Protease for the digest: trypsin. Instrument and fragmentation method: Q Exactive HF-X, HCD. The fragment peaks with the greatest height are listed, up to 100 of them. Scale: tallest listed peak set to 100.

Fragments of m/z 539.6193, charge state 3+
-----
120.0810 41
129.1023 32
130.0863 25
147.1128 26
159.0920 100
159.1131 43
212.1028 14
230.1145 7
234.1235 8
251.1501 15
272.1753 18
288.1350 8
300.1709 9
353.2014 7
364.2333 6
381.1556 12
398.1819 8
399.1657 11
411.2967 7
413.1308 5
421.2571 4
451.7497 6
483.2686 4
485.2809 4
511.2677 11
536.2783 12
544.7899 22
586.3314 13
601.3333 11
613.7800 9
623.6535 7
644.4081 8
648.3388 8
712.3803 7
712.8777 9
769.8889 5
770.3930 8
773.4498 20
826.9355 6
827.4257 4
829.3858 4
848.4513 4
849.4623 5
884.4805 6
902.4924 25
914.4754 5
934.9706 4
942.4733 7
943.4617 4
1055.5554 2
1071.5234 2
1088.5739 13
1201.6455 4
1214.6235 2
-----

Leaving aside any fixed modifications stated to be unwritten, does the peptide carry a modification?
Negative.

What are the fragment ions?
y1 (147.1128); y5 (644.4081); y6 (773.4498); y7 (902.4924); y7++ (451.7497); y8 (1088.5739); y8++ (544.7899); y9 (1201.6455); y9++ (601.3333); b2 (230.1145); y1-H2O (129.1023); y1-NH3 (130.0863); y7-H2O (884.4805); y8-NH3++ (536.2783); b2-H2O (212.1028); b3-H2O (398.1819); b3-NH3 (399.1657); b4-H2O (511.2677); b9-H2O++ (613.7800); int. WL-CO (272.1753); int. TW (288.1350); int. WL (300.1709); immonium W (159.0920)

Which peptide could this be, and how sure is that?
QTWLWEEDRILK 0.99

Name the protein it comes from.
Telomeric repeat-binding factor 1 (Terf1, P70371), residues 368 to 379.

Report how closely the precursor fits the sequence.
Taking 539.6192 as the calculated m/z, the error equals +0.1 ppm.